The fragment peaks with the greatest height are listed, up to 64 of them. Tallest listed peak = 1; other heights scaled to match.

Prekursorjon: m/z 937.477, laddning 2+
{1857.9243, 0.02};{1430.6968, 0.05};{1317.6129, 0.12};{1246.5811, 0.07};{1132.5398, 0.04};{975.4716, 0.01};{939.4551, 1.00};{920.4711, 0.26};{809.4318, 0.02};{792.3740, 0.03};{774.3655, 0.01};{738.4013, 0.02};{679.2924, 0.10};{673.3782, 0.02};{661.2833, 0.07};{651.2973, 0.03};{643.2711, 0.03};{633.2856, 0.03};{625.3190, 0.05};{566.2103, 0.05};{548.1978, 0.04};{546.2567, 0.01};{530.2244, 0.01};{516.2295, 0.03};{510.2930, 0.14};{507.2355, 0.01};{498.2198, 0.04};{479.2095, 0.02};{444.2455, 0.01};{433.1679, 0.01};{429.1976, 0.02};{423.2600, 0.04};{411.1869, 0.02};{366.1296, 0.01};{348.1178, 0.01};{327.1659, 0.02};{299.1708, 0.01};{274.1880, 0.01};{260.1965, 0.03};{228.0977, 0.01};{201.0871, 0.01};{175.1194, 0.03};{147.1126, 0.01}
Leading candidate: GTSVVIANGTGEDYHVVR
Reliability: 0.90
Mods: none
Formula: C80H128N24O28
Calculated mass: 1872.9330 Da
Intensity explained: 16%
Protein match: Uncharacterized protein (NEMVEDRAFT_v1g112267, A7SBH3)
Protein's organism: Nematostella vectensis
Stretches of unproven order: G1-V5, G9-D13, Y14-V16
Peak identities:
175.12 y1
228.10 b3-H2O
274.19 y2
327.17 b4-H2O
444.25 b5
673.38 y5
792.37 b16-NH3²⁺
1132.54 y10
1246.58 y11
1317.61 y12
1430.70 y13

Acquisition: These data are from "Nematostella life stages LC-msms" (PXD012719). The sample analysed here came from Nematostella vectensis. The proteins were cleaved with trypsin. Spectra were acquired on Q Exactive. Peaks come from MaxQuant's processed lists, in which most multiply charged fragments are given as 1+.